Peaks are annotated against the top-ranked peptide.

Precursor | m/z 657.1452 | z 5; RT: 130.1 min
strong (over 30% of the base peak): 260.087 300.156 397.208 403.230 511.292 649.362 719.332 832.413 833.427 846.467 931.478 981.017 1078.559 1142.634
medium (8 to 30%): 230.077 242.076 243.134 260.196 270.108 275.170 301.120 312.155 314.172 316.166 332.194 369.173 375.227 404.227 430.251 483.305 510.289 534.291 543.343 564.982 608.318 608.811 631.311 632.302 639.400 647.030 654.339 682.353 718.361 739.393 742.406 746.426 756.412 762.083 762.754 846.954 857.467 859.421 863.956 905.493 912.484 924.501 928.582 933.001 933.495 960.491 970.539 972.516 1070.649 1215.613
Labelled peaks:
* 832.41 = y9
* 719.33 = y8
* 931.48 = y10
* 260.09 = b3
* 981.02 = y19++
* 1078.56 = y11
* 1142.63 = y22++
* 403.23 = y5
* 300.16 = int. GLE
* 332.19 = y4
* 608.32 = y12++
* 243.13 = int. LE
* 863.96 = y17++
* 972.52 = y19-NH3++
* 1215.61 = y12
* 654.34 = y19+++
* 762.08 = y22+++
* 960.49 = b28+++
* 242.08 = b3-H2O
* 632.30 = y7
* 275.17 = y3
* 230.08 = int. ND
* 312.16 = int. PVD
* 270.11 = int. DGP
Call: SGDGPVDGQGKPLLPHGLEVLHFVLSNDAGAGK (confidence 0.90)
Calculated monoisotopic mass: 3280.6840 Da
Matched intensity: 47%
Bonds covered: 13 of 32
Protein: Beta-ketoacyl synthase-like N-terminal domain-containing protein (Rmet_4376, Q1LF35)
Species: Cupriavidus metallidurans
Precursor neutral mass: 3280.690 Da
Order not fixed by the main ion series: S1-D3, G4-K11, P12-L14, P15-H16, G17-L21, N27-D28, A31-K33

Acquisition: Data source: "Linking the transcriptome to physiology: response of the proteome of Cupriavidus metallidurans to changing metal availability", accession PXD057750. The biological source of the sample is Cupriavidus metallidurans CH34. Sample conditions: medium: Tris-buffered mineral salt medium with sodium gluconate. enzyme=trypsin. Acquired on Orbitrap Exploris 480 with HCD.